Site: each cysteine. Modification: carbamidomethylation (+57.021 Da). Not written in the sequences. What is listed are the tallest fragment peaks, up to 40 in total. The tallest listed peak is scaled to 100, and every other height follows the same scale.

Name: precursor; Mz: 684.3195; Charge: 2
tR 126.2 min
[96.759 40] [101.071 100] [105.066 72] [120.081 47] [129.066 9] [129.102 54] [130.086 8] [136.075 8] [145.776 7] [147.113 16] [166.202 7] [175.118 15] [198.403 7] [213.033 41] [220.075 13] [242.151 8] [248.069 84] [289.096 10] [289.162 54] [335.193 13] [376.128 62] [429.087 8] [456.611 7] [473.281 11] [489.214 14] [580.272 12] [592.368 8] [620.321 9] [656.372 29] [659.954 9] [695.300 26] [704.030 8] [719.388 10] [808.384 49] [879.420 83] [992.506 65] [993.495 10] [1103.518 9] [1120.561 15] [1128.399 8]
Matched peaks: 147.113 y(1) +K | 335.193 y(3) +ST | 580.272 y(5) +NM | 695.300 y(6) +D | 808.384 y(7) +L | 879.420 y(8) +A | 992.506 y(9) +L | 1120.561 y(10) +Q | 248.069 b(2) +SC | 376.128 b(3) +Q | 489.214 b(4) +L | 129.102 y(1)-H2O | 130.086 y(1)-NH3 | 220.075 a(2) | 242.151 int(QL) | 289.096 int(CQ) | 101.071 imm(Q)
Sequences that fit: {"SCQLALDNMSTK": "99%"}
Modifications: only the fixed ones; Elemental formula: C54H94N16O21S2; Calculated mass: 1366.6221 Da; Precursor mass error: +1.7 ppm; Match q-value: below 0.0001; From protein: 15-hydroxyprostaglandin dehydrogenase [NAD(+)] (TRIADDRAFT_37607, B3RVY5); Stretches of unproven order: S1-C2, N8-M9, S10-T11

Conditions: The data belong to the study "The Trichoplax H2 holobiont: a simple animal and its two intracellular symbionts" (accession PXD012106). Origin (species): Trichoplax sp. H2. Recorded for this sample: material: whole animals. Proteins were digested with trypsin. Acquisition: HCD on Q Exactive.